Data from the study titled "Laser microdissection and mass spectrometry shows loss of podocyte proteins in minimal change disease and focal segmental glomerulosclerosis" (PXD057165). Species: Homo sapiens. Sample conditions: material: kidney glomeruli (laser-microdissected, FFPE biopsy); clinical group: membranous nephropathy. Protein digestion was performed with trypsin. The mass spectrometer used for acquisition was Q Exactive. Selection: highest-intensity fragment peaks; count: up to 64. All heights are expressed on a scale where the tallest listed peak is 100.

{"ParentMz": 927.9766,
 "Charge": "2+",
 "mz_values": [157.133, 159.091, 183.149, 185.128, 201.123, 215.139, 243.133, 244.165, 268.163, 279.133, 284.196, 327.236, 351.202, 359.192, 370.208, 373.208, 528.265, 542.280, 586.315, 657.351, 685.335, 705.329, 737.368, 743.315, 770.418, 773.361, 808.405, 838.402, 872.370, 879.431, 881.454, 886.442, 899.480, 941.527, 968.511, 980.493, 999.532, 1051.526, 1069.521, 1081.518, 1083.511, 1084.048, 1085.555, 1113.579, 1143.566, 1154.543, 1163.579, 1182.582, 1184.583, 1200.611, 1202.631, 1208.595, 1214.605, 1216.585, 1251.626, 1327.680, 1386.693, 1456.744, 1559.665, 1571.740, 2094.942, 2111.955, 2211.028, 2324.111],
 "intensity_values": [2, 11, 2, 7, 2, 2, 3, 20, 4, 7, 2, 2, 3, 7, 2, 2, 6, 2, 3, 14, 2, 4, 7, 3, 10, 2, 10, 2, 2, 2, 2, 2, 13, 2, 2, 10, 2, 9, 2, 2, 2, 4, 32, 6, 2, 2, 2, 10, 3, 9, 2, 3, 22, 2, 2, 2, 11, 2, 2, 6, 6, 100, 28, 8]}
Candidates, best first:
#1 ALVDELEWEIAQVDPK	secure
Elemental formula: C84H131N19O28 | Precursor mass error: -1.3 ppm | Bonds covered: 11 of 15 | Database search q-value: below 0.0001 | Organism: Homo sapiens | Stretches of unproven order: A1-L2, E9-I10, Q12-V13, P15-K16
Annotation: a2 at 157.133, immonium W at 159.091, b2 at 185.128, y2 at 244.165, b3 at 284.196, y3 at 359.192, b5 at 528.265, y5 at 586.315, y6 at 657.351, y8 at 899.480, y9 at 1085.555, y10 at 1214.605, b11-H2O at 1251.626, y11 at 1327.680, y12 at 1456.744, y13 at 1571.740